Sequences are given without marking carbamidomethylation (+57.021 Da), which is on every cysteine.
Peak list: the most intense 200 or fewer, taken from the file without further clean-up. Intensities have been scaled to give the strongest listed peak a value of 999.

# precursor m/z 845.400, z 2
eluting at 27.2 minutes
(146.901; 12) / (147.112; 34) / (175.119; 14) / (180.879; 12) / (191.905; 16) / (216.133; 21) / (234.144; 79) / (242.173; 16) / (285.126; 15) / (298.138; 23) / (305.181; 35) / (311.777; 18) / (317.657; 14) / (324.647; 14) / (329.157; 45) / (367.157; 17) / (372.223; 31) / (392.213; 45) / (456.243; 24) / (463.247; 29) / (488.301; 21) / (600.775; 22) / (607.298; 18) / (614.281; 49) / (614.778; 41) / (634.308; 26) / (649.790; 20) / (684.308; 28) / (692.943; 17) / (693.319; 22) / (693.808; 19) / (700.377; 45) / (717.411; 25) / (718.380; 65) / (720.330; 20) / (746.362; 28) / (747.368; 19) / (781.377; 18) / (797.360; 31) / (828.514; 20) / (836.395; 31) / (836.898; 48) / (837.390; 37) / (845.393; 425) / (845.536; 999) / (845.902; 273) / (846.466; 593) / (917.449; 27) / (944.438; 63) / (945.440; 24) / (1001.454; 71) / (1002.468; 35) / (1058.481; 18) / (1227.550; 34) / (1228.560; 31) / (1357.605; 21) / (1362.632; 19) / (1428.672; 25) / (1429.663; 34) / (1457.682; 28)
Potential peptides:
1. GDRPHAYFGPEASASK 99%
Modifications: none
Chemical formula: C74H108N22O24
Backbone bonds with an ion: 10 of 15
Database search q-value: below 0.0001
Protein: Alpha-N-acetylgalactosaminide alpha-2,6-sialyltransferase 2 (ST6GALNAC2, Q9UJ37)
Taxon: Homo sapiens
Neutral mass: 1688.785 Da
Residues whose order the peaks leave open: G1-R3, P4-A6, P10-E11
Ion assignments:
- 234.144: y2
- 1001.454: b9
- 944.438: b8
- 614.281: b11^2
- 836.898: p-NH3^2
- 392.213: y4
- 329.157: b3
- 614.778: b11^2 iso1
- 305.181: y3
- 1227.550: b11
- 147.112: y1
- 836.395: p-H2O^2
- 1228.560: b11 iso1
- 797.360: b7
- 463.247: y5
- 684.308: b13-H2O^2
- 746.362: y8
- 634.308: b6
- 945.440: b8 iso1
- 298.138: int(PEA)
- 693.319: b13^2
- 216.133: y2-H2O
- 649.790: b12^2
- 720.330: b14-NH3^2
- 747.368: y8 iso1

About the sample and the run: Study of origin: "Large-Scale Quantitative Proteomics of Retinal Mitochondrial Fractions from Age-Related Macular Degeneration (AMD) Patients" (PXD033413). Species: Homo sapiens. Sample details: material: retinal pigment epithelium, organelle-enriched fraction; clinical group: no AMD (Minnesota Grading System stage 1). Peptides were produced with trypsin as the protease. The instrument in this experiment was Orbitrap Fusion Lumos.